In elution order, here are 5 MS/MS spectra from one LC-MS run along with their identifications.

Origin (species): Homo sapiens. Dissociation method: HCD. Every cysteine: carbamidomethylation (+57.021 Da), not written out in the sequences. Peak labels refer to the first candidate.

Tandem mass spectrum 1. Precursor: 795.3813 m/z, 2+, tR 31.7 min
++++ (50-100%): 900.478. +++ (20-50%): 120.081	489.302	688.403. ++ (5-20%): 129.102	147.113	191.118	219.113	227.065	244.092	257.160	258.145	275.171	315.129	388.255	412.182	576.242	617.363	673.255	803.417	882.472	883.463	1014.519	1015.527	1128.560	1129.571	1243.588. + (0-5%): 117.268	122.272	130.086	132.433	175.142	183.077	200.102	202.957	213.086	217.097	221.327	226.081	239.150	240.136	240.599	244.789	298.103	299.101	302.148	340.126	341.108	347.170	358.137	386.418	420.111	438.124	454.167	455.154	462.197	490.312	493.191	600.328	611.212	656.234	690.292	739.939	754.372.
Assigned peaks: y1 at 147.11, y2 at 275.17, y3 at 388.26, y4 at 489.30, y5 at 617.36, y6 at 688.40, y7 at 803.42, y8 at 900.48, y9 at 1014.52, y10 at 1128.56, y11 at 1243.59, b2 at 219.11, b3 at 347.17, b4 at 462.20, b5 at 576.24, y1-H2O at 129.10, y1-NH3 at 130.09, y2-H2O at 257.16, y2-NH3 at 258.15, y5-NH3 at 600.33, y8-H2O at 882.47, b6-NH3 at 673.26, a2 at 191.12, AQ internal at 200.10, PD internal at 213.09, QD internal at 244.09, AQD internal at 315.13, QDN internal at 358.14, PDAQ internal at 412.18, Imm-F at 120.08, y9+i at 1015.53
Likeliest peptide: FAQDNNPDAQTLQK (secure)
Precursor error: -0.1 ppm

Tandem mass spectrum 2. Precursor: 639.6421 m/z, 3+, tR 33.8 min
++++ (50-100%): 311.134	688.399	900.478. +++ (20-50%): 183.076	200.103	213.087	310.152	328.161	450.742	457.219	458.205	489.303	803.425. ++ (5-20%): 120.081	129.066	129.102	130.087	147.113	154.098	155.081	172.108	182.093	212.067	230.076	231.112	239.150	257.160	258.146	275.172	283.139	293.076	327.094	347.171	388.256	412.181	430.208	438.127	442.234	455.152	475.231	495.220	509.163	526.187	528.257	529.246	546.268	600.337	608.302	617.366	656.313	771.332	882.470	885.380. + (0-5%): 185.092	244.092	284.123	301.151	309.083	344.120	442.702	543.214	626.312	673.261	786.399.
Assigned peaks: y1 at 147.11, y2 at 275.17, y3 at 388.26, y4 at 489.30, y5 at 617.37, y6 at 688.40, y7 at 803.43, y8 at 900.48, y8(2+) at 450.74, b2 at 200.10, b3 at 328.16, b4 at 475.23, b5 at 546.27, y1-H2O at 129.10, y1-NH3 at 130.09, y2-H2O at 257.16, y2-NH3 at 258.15, y5-NH3 at 600.34, y7-NH3 at 786.40, y8-H2O at 882.47, y8-NH3(2+) at 442.23, b2-H2O at 182.09, b2-NH3 at 183.08, b3-H2O at 310.15, b3-NH3 at 311.13, b4-H2O at 457.22, b4-NH3 at 458.21, b5-H2O at 528.26, b5-NH3 at 529.25, b6-H2O at 656.31, b8-H2O at 885.38, a2 at 172.11, PD-CO internal at 185.09, PD internal at 213.09, DN internal at 230.08, QD internal at 244.09, AQT-H2O internal at 283.14, PDA internal at 284.12, AQT internal at 301.15, DNN internal at 344.12, AQF internal at 347.17, PDAQ internal at 412.18, PDAQTL internal at 626.31, Imm-F at 120.08
Likeliest peptide: QAQFAQDNNPDAQTLQK (secure)
Precursor error: +1.1 ppm

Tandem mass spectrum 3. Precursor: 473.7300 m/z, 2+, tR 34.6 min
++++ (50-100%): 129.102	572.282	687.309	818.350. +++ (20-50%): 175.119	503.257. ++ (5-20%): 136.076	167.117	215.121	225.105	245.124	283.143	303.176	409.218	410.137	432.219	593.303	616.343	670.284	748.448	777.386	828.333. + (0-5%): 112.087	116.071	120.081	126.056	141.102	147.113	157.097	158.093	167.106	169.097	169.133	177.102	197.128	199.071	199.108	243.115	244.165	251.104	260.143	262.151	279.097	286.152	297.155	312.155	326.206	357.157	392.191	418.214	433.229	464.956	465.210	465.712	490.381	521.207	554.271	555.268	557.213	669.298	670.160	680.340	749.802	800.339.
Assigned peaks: y1 at 175.12, y2 at 262.15, y3 at 409.22, y4 at 572.28, y5 at 687.31, y6 at 818.35, b2 at 260.14, y1-NH3 at 158.09, y2-NH3 at 245.12, y3-NH3 at 392.19, y4-H2O at 554.27, y5-H2O at 669.30, y5-NH3 at 670.28, y6-H2O at 800.34, b2-NH3 at 243.12, b3-H2O at 357.16, b4-NH3 at 521.21, parent-NH3(2+) at 465.21, DY-CO internal at 251.10, DY internal at 279.10, MDY internal at 410.14, Imm-R-NH3 at 112.09, Imm-F at 120.08, Imm-Y at 136.08, parent-NH3(2+)+i at 465.71
Likeliest peptide: KMDYFSR (probable)
Precursor error: +8.0 ppm

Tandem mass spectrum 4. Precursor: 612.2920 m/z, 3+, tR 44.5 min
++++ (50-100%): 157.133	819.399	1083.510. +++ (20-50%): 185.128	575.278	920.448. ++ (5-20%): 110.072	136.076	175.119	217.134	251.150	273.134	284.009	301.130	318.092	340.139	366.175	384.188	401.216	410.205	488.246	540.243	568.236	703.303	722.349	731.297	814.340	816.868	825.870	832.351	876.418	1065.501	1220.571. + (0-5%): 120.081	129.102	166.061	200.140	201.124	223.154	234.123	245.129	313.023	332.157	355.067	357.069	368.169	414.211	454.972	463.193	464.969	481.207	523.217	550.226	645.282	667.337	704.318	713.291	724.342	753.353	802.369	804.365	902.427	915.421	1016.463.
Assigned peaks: y1 at 175.12, y3 at 401.22, y4 at 488.25, y5 at 575.28, y6 at 722.35, y7 at 819.40, y7(2+) at 410.21, y8 at 920.45, y9 at 1083.51, y10 at 1220.57, y11(2+) at 667.34, y14(2+) at 825.87, b2 at 185.13, b8 at 915.42, b9 at 1016.46, y3-NH3 at 384.19, y7-NH3 at 802.37, y9-H2O at 1065.50, y14-H2O(2+) at 816.87, a2 at 157.13, LS internal at 201.12, PF-CO internal at 217.13, IH-CO internal at 223.15, PF internal at 245.13, IH internal at 251.15, HY-CO internal at 273.13, HY internal at 301.13, SDD internal at 318.09, DIH internal at 366.18, IHY internal at 414.21, DDIH internal at 481.21, Imm-H at 110.07, Imm-F at 120.08, Imm-Y at 136.08
Likeliest peptide: ALSDDIHYTPFSSPER (secure)
Precursor error: +0.5 ppm

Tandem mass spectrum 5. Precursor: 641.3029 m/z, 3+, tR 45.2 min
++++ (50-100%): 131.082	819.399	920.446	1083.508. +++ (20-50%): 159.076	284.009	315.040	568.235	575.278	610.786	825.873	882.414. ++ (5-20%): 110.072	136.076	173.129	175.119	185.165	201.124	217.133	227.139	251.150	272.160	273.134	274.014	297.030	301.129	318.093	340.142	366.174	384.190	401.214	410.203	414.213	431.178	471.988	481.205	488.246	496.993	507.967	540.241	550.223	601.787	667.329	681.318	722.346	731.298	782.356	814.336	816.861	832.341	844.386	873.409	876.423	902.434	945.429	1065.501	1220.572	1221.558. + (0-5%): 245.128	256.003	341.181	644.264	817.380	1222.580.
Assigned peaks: y1 at 175.12, y3 at 401.21, y4 at 488.25, y5 at 575.28, y6 at 722.35, y7 at 819.40, y7(2+) at 410.20, y8 at 920.45, y9 at 1083.51, y10 at 1220.57, y10(2+) at 610.79, y11(2+) at 667.33, y13(2+) at 782.36, y14(2+) at 825.87, y15(2+) at 882.41, b2 at 159.08, b3 at 272.16, y3-NH3 at 384.19, y8-H2O at 902.43, y9-H2O at 1065.50, y10-H2O(2+) at 601.79, y14-H2O(2+) at 816.86, y15-H2O(2+) at 873.41, b4-H2O at 341.18, a2 at 131.08, LS-CO internal at 173.13, LS internal at 201.12, PF-CO internal at 217.13, PF internal at 245.13, IH internal at 251.15, HY-CO internal at 273.13, HY internal at 301.13, SDD internal at 318.09, DIH internal at 366.17, IHY internal at 414.21, LSDD internal at 431.18, DDIH internal at 481.21, Imm-H at 110.07, Imm-Y at 136.08
Likeliest peptide: SALSDDIHYTPFSSPER (secure)
Precursor error: +0.8 ppm